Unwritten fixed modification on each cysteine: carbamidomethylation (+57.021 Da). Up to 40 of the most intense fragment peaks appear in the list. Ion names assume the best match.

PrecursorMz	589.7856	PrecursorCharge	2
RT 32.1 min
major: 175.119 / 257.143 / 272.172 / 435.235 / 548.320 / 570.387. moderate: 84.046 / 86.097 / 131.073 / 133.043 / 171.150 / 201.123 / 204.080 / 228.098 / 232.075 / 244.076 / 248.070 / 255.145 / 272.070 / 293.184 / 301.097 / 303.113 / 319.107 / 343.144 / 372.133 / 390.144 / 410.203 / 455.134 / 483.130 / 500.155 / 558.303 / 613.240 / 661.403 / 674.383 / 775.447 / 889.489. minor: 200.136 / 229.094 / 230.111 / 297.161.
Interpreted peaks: 548.320 y4, 435.235 y3, 272.172 y2, 175.119 y1, 86.097 imm. L/I, 889.489 y7, 133.043 imm. C(cam), 661.403 y5, 272.070 b2-H2O, 255.145 y2-NH3, 84.046 imm. E-H2O, 500.155 b4-H2O, 613.240 b5-H2O, 775.447 y6, 229.094 internal NN
Assignment: ECNNILYPR
ID confidence: very high, 99%
Close rivals: nothing close
Mods: only the fixed ones; Formula: C50H79N15O16S; Monoisotopic mass: 1177.5550 Da; Backbone bonds with an ion: 7 of 8; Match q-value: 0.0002

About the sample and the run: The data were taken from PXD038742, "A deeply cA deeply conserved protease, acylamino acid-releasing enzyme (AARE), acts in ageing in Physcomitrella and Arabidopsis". The sample: organism: Physcomitrella patens. Proteolytic enzyme: trypsin. What were the spectra measured on? Q Exactive.